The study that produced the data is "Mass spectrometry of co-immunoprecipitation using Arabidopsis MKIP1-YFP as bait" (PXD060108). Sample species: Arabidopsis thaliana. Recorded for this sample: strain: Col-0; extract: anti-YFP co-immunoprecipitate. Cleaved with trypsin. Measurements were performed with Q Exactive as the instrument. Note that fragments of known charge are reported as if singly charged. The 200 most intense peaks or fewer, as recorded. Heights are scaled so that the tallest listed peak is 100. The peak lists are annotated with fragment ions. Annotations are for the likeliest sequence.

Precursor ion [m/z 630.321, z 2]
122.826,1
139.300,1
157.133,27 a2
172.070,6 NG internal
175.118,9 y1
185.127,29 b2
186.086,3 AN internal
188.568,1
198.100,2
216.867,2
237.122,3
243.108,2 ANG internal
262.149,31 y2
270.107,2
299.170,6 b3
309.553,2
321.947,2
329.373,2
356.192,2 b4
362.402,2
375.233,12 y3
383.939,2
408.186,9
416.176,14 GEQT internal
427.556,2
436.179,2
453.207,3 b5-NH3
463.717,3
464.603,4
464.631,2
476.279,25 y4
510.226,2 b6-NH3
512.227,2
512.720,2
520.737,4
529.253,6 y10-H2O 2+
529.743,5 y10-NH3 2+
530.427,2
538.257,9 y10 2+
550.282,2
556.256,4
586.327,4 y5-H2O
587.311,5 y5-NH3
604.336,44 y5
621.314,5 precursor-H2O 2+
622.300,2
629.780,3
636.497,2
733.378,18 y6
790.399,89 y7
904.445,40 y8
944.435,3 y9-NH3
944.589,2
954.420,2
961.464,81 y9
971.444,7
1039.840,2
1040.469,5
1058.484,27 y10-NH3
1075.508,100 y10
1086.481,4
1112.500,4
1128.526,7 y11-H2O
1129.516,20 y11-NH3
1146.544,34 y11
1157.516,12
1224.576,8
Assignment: IANGNGEQTLSR
Conf.: confident
Calculated monoisotopic mass: 1258.6266 Da
Bonds covered: 11 of 11
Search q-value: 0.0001
Precursor neutral mass: 1258.627 Da
Order taken from the database: none